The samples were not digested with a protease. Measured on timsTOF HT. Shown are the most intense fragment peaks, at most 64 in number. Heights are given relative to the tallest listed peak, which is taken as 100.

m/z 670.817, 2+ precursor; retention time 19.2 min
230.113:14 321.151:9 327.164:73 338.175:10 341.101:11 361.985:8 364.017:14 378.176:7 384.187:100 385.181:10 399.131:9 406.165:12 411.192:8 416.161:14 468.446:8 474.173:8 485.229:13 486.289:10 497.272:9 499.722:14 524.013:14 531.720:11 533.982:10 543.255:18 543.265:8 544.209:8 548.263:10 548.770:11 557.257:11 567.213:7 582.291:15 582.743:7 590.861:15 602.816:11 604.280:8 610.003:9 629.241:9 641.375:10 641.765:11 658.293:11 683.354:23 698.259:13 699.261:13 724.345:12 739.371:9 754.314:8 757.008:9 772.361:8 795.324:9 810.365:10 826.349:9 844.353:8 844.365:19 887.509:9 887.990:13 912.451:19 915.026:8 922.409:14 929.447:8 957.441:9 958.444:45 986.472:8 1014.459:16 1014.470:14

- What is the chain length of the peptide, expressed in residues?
  Residue count: 12.

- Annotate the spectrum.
  y_2 at 230.113, y_3 at 327.164, y_4 at 384.187, y_5 at 497.272, y_6 at 683.354, b_5 at 543.255, b_7 at 844.353, b_8 at 957.441, b_9 at 1014.459, b_4-18 at 411.192, b_7-18 at 826.349, a_8 at 929.447, a_9 at 986.472

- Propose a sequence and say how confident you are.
  GKDQNDWIGPPN
P(correct): 99%

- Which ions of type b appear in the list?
  b5, b7, b8 and b9.

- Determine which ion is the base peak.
  m/z 384.187 is assigned as y_4, that is, the last 4 residues (GPPN), charge 1+.